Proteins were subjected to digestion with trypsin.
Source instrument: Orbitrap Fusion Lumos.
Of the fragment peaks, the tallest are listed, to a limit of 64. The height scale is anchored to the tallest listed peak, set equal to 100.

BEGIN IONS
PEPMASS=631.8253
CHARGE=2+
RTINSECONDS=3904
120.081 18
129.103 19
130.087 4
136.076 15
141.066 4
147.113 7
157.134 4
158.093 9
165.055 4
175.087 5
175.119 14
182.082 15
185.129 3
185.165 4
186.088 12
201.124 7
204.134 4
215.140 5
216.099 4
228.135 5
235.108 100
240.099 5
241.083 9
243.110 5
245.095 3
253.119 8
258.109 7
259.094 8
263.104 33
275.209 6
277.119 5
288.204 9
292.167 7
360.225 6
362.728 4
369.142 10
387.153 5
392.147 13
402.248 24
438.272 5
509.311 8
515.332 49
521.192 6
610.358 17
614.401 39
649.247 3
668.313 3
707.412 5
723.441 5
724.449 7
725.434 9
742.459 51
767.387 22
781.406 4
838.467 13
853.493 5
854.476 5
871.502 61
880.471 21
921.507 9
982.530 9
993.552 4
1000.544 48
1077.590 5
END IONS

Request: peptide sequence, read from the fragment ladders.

Neutral precursor mass: 1261.636 Da, from m/z 631.8253 at charge 2+.

y series, C-terminal end first, starting from the mass of water plus a proton (19.018):
y1 175.119: +156.101 = R
y2 288.204: +113.085 = L/I
y3 402.248: +114.044 = N
y4 515.332: +113.084 = L/I
y5 614.401: +99.069 = V
y6 742.459: +128.058 = Q
y7 871.502: +129.043 = E
y8 1000.544: +129.042 = E
How far from the last y ion to MH+? 262.10 = a gap consistent with D + F, or M + M

Starting from a proton (1.007), the b series reads from the N-terminus:
b2 263.104: +262.097 = a gap consistent with D + F, or M + M
b3 392.147: +129.043 = E
b4 521.192: +129.045 = E
b5 649.247: +128.055 = Q

The steps fix [262.097]EEQVLNLR, where a mass stands for residues that they leave open. I and L are not distinguished.

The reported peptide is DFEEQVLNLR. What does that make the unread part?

DF accounts for the 262.097 gap (calc. 262.095).
Peptide mass: 1261.630 Da (calculated).

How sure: 0.99
Assigned peaks:
ion	m/z
y1	175.119
y2	288.204
y3	402.248
y4	515.332
y5	614.401
y6	742.459
y7	871.502
y8	1000.544
b2	263.104
b3	392.147
b4	521.192
b5	649.247
y1-NH3	158.093
y6-NH3	725.434
y7-H2O	853.493
y7-NH3	854.476
y8-H2O	982.530
b2-H2O	245.095
a2	235.108
int. QV	228.135
int. EQ-H2O	240.099
int. EE-H2O	241.083
int. EQ	258.109
int. EE	259.094
int. FE	277.119
int. EEQ-H2O	369.142
int. EEQ	387.153
F immonium	120.081